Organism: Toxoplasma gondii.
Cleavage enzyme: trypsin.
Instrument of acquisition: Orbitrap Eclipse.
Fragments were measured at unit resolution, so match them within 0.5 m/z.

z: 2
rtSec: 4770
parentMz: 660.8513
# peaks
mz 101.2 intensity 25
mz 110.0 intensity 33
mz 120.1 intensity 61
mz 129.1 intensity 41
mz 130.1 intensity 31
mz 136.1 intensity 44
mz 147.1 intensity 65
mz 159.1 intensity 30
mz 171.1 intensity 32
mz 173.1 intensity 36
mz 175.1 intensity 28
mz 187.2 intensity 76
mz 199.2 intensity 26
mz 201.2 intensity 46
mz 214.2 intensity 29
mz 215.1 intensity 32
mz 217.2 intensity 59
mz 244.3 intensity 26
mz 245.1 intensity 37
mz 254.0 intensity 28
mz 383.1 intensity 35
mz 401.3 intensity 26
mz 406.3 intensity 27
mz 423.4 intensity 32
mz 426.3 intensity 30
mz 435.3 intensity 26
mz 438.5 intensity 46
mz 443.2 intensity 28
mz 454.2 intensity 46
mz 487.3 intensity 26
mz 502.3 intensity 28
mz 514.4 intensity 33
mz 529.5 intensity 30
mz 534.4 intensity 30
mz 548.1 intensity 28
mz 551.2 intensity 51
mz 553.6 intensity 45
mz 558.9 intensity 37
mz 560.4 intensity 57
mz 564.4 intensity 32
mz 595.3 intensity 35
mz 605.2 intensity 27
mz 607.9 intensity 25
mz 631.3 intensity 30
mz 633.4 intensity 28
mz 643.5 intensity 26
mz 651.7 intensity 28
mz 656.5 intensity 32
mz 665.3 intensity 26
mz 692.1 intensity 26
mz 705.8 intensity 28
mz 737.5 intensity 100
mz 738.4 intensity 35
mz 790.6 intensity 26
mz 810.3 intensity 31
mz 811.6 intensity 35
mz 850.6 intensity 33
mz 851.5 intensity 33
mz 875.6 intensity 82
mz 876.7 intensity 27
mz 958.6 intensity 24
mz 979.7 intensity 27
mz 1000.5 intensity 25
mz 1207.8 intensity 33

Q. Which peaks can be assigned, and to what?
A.
* 147.1 = y1 +K
* 423.4 = y3 +YL
* 551.2 = y4 +Q
* 737.5 = y5 +W
* 850.6 = y6 +I
* 979.7 = y7 +E
* 1207.8 = y10 +GGN
* 171.1 = b2 +LG
* 129.1 = y1-H2O
* 406.3 = y3-NH3
* 651.7 = precursor-H2O(2+)
* 136.1 = imm. Y
* 159.1 = imm. W
* 738.4 = y5 iso1

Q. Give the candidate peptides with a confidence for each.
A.
1) LGGNEIWQYLK (0.99)

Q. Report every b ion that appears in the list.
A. b2.